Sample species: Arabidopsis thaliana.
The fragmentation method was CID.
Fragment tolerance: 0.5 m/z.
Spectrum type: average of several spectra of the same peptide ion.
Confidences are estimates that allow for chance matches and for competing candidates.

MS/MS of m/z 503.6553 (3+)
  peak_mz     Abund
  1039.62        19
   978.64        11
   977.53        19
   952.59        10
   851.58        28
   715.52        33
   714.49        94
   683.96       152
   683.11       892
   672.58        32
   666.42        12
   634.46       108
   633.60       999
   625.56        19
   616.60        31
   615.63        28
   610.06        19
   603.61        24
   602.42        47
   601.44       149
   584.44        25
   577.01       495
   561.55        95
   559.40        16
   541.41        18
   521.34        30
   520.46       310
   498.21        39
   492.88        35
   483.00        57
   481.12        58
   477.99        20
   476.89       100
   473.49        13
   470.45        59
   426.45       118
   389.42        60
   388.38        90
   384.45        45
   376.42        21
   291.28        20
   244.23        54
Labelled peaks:
| m/z | ion |
|---|---|
| 291.28 | y1+ +K[+144.1021] |
| 388.38 | y2+ +P |
| 601.44 | y4+ +GR |
| 714.49 | y5+ +L |
| 851.58 | y6+ +H |
| 426.45 | y6++ |
| 952.59 | y7+ +T |
| 476.89 | y7++ |
| 1039.62 | y8+ +S |
| 520.46 | y8++ |
| 577.01 | y9++ +L |
| 633.60 | y10++ +I |
| 244.23 | b1+ +[+144.1021]-V |
| 470.45 | b3+ +IL |
| 561.55 | b9++ |
| 584.44 | y4-NH3+ |
| 602.42 | y4+ M+1 |
| 715.52 | y5+ M+1 |
ID: [+144.1021]-VILSTHLGRPK[+144.1021]
Reliability: 99%
Chemical formula: C63[13C]6H121N19[15N]2O16
Share of listed intensity explained: 61%
Backbone bonds with an ion: 9 of 10
Order not fixed by the main ion series: G8-R9